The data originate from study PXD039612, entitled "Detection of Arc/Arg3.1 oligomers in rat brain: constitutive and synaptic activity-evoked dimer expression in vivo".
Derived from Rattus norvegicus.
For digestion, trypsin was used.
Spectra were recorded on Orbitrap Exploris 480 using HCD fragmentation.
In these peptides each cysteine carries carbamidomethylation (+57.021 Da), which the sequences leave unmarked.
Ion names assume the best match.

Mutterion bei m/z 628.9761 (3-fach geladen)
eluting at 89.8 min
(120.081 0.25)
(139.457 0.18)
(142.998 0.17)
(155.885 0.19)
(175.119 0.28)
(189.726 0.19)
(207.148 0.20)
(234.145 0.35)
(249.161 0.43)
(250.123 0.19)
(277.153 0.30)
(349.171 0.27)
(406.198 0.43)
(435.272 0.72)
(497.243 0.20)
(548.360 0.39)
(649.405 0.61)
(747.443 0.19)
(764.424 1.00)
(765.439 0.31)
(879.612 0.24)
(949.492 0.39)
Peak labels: 120.081 = immonium F; 175.119 = y1; 249.161 = a2; 277.153 = b2; 406.198 = b3; 435.272 = y3; 548.360 = y4; 649.405 = y5; 764.424 = y6; 949.492 = y8
Best hit: YLEICAADGQDTLFLR (confident, 99%)
Calculated monoisotopic mass: 1883.9087 Da
Mass error: -1.2 ppm
Protein's organism: Rattus norvegicus
Residues whose order the peaks leave open: Y1-L2, I4-D8, G9-Q10, F14-L15